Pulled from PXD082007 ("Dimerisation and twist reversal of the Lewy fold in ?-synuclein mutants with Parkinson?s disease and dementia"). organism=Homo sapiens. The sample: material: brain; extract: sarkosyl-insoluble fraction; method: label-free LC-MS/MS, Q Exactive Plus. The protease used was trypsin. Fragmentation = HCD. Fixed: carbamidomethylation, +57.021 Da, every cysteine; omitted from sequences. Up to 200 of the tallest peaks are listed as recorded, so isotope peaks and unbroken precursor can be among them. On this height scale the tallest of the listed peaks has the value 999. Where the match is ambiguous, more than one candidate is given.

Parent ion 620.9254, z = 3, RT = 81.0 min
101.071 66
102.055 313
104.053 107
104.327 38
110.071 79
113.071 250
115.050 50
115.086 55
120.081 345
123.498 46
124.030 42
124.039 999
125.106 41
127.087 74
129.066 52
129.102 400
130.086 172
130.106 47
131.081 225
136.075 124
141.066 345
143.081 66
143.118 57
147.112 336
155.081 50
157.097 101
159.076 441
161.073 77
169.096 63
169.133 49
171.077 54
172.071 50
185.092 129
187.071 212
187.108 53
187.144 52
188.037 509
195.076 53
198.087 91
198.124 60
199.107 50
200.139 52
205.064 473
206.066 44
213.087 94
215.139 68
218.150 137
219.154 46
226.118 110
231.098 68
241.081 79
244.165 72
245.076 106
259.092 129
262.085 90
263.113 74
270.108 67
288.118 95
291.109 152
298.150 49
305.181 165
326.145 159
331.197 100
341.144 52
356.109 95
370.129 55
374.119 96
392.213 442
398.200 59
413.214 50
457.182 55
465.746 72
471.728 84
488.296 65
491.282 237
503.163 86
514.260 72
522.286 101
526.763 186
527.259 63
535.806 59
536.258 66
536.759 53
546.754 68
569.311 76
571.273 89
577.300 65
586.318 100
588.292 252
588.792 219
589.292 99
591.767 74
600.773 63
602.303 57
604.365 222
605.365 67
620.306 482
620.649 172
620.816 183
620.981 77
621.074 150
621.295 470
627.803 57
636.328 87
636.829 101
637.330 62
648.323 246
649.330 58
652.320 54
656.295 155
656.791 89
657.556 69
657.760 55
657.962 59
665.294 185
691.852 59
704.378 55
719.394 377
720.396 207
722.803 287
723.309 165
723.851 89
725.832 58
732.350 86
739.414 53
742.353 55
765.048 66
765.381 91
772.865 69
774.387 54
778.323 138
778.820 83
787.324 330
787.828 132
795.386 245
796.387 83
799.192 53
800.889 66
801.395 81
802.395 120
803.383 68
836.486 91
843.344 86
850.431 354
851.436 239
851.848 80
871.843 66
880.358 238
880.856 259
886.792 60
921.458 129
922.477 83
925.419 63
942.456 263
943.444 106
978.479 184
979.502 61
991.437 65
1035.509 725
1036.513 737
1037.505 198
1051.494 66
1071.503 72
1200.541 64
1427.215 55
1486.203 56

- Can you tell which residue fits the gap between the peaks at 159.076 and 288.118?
  That is a gap of 129.042, so it matches glutamate (E) (residue mass 129.043).

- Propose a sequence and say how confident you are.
    TGEEDEEEFFCNRAK, probability 99%

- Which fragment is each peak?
  y1	147.11
y2	218.15
y4	488.30
y5	648.32
y6	795.39
y6^2	398.20
y7	942.46
y7^2	471.73
y8	1071.50
y8^2	536.26
y9	1200.54
y9^2	600.77
y10^2	665.29
y11^2	722.80
y12^2	787.32
y13^2	851.85
y14^2	880.36
b2	159.08
b3	288.12
y1-H2O	129.10
y1-NH3	130.09
y2-H2O	200.14
y7-NH3	925.42
y9-H2O^2	591.77
y10-H2O^2	656.30
y12-H2O^2	778.32
y13-NH3^2	843.34
y14-NH3^2	871.84
b2-H2O	141.07
b3-H2O	270.11
a2	131.08
int(EED-H2O)	356.11
int(EED)	374.12
int(EEDE)	503.16
immonium E	102.06
immonium F	120.08
y1-H2O 13C	130.11
y2 13C	219.15
y8^2 13C	536.76
y5 13C	649.33
y10-H2O^2 13C	656.79
y11^2 13C	723.31
y12-H2O^2 13C	778.82
y12^2 13C	787.83
y6 13C	796.39
y14^2 13C	880.86

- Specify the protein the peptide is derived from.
  E3 SUMO-protein ligase RanBP2 (RANBP2, P49792), residues 1186 to 1200.

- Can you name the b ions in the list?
  b2 and b3.

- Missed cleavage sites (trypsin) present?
  1, after R13.